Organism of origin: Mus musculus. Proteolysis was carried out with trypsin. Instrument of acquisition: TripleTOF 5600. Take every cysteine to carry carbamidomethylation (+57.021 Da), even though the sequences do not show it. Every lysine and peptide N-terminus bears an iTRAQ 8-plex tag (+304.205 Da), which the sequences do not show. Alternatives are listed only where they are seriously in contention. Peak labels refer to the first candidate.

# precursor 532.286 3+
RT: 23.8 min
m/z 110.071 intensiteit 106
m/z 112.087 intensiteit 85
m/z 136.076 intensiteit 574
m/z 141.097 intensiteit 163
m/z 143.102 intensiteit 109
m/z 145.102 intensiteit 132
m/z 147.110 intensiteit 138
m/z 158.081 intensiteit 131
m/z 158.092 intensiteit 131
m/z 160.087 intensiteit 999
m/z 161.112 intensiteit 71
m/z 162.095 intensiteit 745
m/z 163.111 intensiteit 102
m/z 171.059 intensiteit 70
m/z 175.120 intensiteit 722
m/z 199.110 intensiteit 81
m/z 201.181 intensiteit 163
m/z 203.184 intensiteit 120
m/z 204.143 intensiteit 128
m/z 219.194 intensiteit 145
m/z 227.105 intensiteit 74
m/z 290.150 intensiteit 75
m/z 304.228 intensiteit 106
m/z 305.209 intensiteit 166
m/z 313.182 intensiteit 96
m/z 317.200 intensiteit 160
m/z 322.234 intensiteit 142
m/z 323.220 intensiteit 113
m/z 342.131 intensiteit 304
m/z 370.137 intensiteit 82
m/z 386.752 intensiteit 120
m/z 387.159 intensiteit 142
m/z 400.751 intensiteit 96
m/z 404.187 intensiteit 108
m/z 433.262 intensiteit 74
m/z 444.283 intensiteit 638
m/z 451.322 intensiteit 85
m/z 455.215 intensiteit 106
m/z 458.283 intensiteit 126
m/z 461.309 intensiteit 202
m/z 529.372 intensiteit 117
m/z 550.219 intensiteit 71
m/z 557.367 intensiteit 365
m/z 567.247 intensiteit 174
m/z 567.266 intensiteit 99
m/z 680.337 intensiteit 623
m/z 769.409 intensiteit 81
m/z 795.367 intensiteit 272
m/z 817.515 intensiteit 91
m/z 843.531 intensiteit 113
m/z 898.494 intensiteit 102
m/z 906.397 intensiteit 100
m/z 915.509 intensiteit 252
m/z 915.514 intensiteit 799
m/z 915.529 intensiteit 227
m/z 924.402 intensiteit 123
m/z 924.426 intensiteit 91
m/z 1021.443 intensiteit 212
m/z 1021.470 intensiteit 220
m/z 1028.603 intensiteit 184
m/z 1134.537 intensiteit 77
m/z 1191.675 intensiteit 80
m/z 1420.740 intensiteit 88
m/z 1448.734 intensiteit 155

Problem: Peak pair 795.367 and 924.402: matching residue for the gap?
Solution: It works out to 129.035, which fits glutamate (E) (residue mass 129.043).

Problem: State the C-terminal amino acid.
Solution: R, that is, arginine.

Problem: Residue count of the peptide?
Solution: 10 residues in total.

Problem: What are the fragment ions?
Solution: 112.09 is R-NH3 immonium, 136.08 is Y immonium, 158.09 is y1-NH3+, 175.12 is y1+, 290.15 is y2+, 342.13 is internal PED, 387.16 is y3-NH3+, 400.75 is b4++, 404.19 is y3+, 455.22 is internal LPED, 461.31 is b1+, 550.22 is y4-NH3+, 557.37 is b2-NH3+, 567.25 is y4+, 680.34 is y5+, 795.37 is y6+, 898.49 is b5-NH3+, 906.40 is y7-H2O+, 915.51 is b5+, 924.40 is y7+, 1021.47 is y8+, 1028.60 is b6+, 1134.54 is y9+, 1191.68 is b7+, 1420.74 is b9+

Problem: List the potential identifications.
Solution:
1) RLPEDLYNDR (99%)